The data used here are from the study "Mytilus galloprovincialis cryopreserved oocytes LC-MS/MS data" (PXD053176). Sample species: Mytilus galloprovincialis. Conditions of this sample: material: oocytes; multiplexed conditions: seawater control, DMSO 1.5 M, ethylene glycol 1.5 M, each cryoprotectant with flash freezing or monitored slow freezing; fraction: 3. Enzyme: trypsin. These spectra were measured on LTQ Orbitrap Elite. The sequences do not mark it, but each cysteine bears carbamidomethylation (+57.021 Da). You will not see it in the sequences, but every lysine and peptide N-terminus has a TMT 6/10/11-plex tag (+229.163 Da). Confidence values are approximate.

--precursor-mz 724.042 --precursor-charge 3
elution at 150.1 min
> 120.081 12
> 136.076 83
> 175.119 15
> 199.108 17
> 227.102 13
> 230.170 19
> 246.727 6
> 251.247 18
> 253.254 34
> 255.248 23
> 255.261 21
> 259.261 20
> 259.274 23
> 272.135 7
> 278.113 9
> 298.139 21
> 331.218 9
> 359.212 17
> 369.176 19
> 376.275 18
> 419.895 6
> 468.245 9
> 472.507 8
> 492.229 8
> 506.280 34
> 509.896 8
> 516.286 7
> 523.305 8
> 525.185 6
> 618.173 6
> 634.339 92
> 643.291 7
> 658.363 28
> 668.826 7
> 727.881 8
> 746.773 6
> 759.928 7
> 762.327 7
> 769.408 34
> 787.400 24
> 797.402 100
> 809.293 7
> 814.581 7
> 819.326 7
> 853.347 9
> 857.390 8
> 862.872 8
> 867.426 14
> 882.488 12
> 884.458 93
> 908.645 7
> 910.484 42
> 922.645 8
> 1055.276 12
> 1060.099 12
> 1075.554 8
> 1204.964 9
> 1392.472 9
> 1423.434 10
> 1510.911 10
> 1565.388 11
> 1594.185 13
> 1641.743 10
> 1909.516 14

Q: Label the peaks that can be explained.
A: immonium F (120.081), immonium Y (136.076), y1 (175.119), PE-CO internal (199.108), PE internal (227.102), intact tag (230.170), y2-NH3 (272.135), YN internal (278.113), PEA internal (298.139), a1 (331.218), b1 (359.212), PEAA internal (369.176), PEAAV internal (468.245), b2 (506.280), y4 (516.286), b3 (634.339), y6 (658.363), a4 (769.408), y7 (787.400), b4 (797.402), y8-NH3 (867.426), a5 (882.488), y8 (884.458), b5 (910.484)

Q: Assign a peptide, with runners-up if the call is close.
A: EFQYIYNVPEAAVQNR (0.99)

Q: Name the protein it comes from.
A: Uncharacterized protein (MGAL_10B050894, A0A8B6H2S7), residues 173 to 188.

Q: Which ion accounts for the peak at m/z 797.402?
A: m/z 797.402 is due to b4, that is, the first 4 residues (EFQY), charge 1+.

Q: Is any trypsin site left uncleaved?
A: None present.

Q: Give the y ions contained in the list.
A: y1, y4, y6, y7 and y8.